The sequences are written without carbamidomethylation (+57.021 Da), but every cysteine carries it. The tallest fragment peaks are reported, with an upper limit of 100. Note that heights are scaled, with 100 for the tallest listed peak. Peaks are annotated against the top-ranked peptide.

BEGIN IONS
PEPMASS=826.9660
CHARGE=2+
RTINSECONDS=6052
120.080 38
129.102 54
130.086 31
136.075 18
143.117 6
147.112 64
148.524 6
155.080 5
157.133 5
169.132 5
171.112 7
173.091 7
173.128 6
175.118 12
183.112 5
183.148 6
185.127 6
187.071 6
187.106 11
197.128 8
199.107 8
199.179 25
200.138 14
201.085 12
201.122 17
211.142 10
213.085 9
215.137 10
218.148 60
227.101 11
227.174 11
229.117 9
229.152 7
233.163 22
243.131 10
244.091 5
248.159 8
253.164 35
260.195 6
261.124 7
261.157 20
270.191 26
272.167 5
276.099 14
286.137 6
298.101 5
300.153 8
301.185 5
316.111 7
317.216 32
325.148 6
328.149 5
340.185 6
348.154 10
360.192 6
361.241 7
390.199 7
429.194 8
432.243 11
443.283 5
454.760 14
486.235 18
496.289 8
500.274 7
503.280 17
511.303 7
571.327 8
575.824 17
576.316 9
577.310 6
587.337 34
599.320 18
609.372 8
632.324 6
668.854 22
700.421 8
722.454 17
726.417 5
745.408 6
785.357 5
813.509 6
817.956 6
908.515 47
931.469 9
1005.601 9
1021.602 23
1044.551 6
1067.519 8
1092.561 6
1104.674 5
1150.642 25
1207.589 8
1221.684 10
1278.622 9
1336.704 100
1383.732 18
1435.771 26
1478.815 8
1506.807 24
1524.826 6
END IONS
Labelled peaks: 129.10 -> y1-H2O; 130.09 -> y1-NH3; 143.12 -> LG-CO internal; 147.11 -> y1; 171.11 -> LG internal; 173.09 -> Q(+0.98)A-CO internal; 187.07 -> GE internal; 199.11 -> PE-CO internal; 199.18 -> LL-CO internal; 200.14 -> y2-H2O; 201.09 -> Q(+0.98)A internal; 201.12 -> y2-NH3; 215.14 -> EL-CO internal; 218.15 -> y2; 227.10 -> PE internal; 227.17 -> LL internal; 243.13 -> EL internal; 253.16 -> b2-NH3; 270.19 -> b2; 286.14 -> ADV internal; 300.15 -> LGE internal; 316.11 -> Q(+0.98)AD internal; 317.22 -> y3; 340.19 -> PEL internal; 429.19 -> GEIQ(+0.98) internal; 432.24 -> y4; 454.76 -> b8++; 496.29 -> b4; 503.28 -> y5; 511.30 -> b9++; 575.82 -> b10++; 609.37 -> b5; 632.32 -> y6; 668.85 -> b12++; 722.45 -> b6; 745.41 -> y7; 817.96 -> parent-H2O++; 908.52 -> b8; 931.47 -> y9; 1021.60 -> b9; 1044.55 -> y10; 1150.64 -> b10; 1221.68 -> b11; 1336.70 -> b12; 1383.73 -> y13; 1435.77 -> b13; 1478.82 -> a14; 1506.81 -> b14
Interpretation: LRPELLGEIQ(+0.98)ADVAK (near certain)
Mods: deamidation on Q10
Precursor error: +1.8 ppm
Explained intensity: 65%
Bond coverage: 11 of 14
Precursor neutral mass: 1651.917 Da

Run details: The peptides come from proteins digested with trypsin. MS/MS on Q Exactive Plus, fragmentation by HCD.